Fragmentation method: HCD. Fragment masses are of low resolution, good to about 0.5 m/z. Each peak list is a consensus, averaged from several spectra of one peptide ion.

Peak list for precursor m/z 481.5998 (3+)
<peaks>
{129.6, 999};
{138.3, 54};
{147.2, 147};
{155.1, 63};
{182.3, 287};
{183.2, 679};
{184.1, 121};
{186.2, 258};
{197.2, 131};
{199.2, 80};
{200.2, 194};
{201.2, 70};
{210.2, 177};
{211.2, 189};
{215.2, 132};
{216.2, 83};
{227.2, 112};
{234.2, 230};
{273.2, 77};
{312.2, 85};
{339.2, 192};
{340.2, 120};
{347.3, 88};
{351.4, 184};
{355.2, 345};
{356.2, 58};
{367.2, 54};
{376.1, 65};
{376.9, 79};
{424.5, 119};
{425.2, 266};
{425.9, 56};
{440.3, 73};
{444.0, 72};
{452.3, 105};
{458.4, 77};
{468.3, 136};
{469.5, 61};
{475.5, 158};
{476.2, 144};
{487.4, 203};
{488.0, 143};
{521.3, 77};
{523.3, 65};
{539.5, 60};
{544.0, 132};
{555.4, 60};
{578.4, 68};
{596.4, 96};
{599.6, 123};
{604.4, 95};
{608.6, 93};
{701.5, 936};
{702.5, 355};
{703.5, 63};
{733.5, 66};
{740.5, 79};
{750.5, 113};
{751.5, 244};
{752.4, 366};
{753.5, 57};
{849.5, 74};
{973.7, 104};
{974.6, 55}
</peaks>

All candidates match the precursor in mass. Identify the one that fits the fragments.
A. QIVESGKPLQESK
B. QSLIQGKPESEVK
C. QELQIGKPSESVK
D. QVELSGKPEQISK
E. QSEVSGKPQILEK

Pick D, QVELSGKPEQISK. Per candidate, the matched b and y ions number 9 for A, 3 for B, 3 for C, 12 for D and 4 for E.

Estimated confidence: near certain, 99%
Peak annotations:
y1	147.2
a2	200.2
b2-H2O	210.2
b2-NH3	211.2
y2	234.2
b3-H2O	339.2
y3	347.3
y6^2	351.4
y8^2	444.0
b4-H2O	452.3
y4-NH3	458.4
y4	475.5
y9^2	487.4
b5-H2O	539.5
y10^2	544.0
b11-H2O^2 or b6-H2O	596.4
y11-H2O^2	599.6
y5	604.4
y11^2	608.6
y6	701.5
y6 isotope	702.5
y9	973.7
y9 isotope	974.6